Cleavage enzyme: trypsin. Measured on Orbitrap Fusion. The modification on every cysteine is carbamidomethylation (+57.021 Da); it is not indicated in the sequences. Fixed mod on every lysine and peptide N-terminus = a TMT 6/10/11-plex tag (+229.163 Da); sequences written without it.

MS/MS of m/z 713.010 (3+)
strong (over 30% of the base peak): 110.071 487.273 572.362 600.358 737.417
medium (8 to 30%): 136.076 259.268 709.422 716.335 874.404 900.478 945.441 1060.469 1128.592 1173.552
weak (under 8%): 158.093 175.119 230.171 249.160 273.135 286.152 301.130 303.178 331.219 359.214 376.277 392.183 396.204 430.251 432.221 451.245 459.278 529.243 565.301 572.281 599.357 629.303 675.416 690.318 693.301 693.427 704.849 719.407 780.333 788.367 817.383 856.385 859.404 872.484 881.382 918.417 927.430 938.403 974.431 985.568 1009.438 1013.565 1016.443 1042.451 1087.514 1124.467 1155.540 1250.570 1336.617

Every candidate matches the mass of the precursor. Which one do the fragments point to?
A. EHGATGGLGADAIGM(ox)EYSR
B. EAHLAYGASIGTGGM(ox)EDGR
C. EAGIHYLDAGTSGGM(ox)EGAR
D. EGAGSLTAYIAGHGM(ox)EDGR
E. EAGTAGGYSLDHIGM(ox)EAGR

C, namely EAGIHYLDAGTSGGM(ox)EGAR.

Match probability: 99%
Annotated peaks:
- b4, 600.358
- b5, 737.417
- immonium H, 110.071
- b3, 487.273
- a4, 572.362
- y11-CH4SO, 945.441
- y12-CH4SO, 1060.469
- a5, 709.422
- y10-CH4SO, 874.404
- b8, 1128.592
- y13-CH4SO, 1173.552
- immonium Y, 136.076
- b6, 900.478
- y8-CH4SO, 716.335
- y3, 303.178
- a6, 872.484
- y9-CH4SO, 817.383
- y14-CH4SO, 1336.617
- y7-CH4SO, 629.303
- y1, 175.119
- b2, 430.251
- b1, 359.214
- y10, 938.403
- tag ion, 230.171
- y11, 1009.438
- int. HY-CO, 273.135
- y12, 1124.467
- int. HY, 301.130
- y4, 432.221
- y8, 780.333
- y6-CH4SO, 572.281
- b5-H2O, 719.407
- int. HYLD, 529.243
- b7, 1013.565
- int. YLD, 392.183
- y7, 693.301
- a3, 459.278
- y1-NH3, 158.093
- y3-NH3, 286.152
- a1, 331.219
- y9, 881.382
- a7, 985.568